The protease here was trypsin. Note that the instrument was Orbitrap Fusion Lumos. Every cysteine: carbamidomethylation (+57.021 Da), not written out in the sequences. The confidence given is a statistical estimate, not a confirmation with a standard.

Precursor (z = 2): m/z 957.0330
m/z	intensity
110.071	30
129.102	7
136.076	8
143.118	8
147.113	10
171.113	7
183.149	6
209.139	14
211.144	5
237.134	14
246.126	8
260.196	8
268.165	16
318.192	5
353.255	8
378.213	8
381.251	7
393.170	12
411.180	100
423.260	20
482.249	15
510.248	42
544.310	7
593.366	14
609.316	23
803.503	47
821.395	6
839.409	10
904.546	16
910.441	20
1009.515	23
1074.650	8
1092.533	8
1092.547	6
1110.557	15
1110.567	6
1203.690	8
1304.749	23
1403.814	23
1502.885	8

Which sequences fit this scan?
- CLHVVTEAVTPLGIYLK	0.99

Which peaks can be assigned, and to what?
| m/z | ion |
|---|---|
| 110.071 | imm. H |
| 129.102 | y1-H2O+ |
| 136.076 | imm. Y |
| 143.118 | internal-AV-CO |
| 147.113 | y1+ |
| 171.113 | internal-AV |
| 183.149 | internal-PL-CO |
| 209.139 | internal-HV-CO |
| 211.144 | internal-PL |
| 237.134 | internal-HV |
| 246.126 | a2+ |
| 260.196 | y2+ |
| 268.165 | internal-PLG |
| 381.251 | internal-PLGI |
| 393.170 | b3-H2O+ |
| 411.180 | b3+ |
| 423.260 | y3+ |
| 510.248 | b4+ |
| 544.310 | internal-PLGIY |
| 593.366 | y5+ |
| 609.316 | b5+ |
| 803.503 | y7+ |
| 821.395 | b7-H2O+ |
| 839.409 | b7+ |
| 904.546 | y8+ |
| 910.441 | b8+ |
| 1009.515 | b9+ |
| 1074.650 | y10+ |
| 1092.547 | b10-H2O+ |
| 1110.557 | b10+ |
| 1203.690 | y11+ |
| 1304.749 | y12+ |
| 1403.814 | y13+ |
| 1502.885 | y14+ |

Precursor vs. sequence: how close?
A theoretical m/z of 957.0319 puts the error at +1.2 ppm.

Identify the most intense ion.
m/z 411.180 is due to b3+, that is, the first 3 residues (CLH), charge 1+.